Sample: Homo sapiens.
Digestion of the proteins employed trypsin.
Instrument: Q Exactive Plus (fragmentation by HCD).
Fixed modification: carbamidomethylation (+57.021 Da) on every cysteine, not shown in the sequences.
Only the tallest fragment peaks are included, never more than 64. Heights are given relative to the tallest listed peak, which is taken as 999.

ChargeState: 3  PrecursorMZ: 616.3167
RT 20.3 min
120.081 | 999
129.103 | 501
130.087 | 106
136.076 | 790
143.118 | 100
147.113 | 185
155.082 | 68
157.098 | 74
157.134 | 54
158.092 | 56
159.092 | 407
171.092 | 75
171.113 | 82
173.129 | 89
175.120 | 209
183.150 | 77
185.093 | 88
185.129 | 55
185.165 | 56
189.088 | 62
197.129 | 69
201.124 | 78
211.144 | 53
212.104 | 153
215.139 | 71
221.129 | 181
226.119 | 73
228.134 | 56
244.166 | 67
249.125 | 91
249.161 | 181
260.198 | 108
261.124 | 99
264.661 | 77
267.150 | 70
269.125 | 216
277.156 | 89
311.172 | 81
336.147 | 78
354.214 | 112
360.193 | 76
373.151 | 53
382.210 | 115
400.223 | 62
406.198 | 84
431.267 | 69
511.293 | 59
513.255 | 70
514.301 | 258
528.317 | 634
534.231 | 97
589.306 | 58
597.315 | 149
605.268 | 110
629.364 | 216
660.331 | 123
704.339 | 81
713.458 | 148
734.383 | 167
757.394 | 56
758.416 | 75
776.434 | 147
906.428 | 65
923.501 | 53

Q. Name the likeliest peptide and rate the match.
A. STNKGTAYTFFTPGNLK
Assignment confidence: 0.99

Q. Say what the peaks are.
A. imm. F = 120.08 | y1-H2O = 129.10 | y1-NH3 = 130.09 | imm. Y = 136.08 | y1 = 147.11 | internal-PG = 155.08 | b2 = 189.09 | internal-TF-CO = 221.13 | internal-NL = 228.13 | internal-TF = 249.13 | y2 = 260.20 | y5++ = 264.66 | internal-PGN = 269.13 | internal-PGNL = 382.21 | y4 = 431.27 | y5-NH3 = 511.29 | y5 = 528.32 | y6 = 629.36 | b7 = 660.33 | y7-H2O = 758.42 | y7 = 776.43 | b9-H2O = 906.43 | y8 = 923.50

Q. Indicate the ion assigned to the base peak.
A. Ion: imm. F. m/z: 120.081. Corresponds to the immonium ion of phenylalanine.

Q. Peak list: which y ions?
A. y1, y2, y4, y5, y6, y7 and y8.

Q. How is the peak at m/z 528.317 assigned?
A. m/z 528.317 corresponds to y5, i.e. the last 5 residues (PGNLK), charge 1+.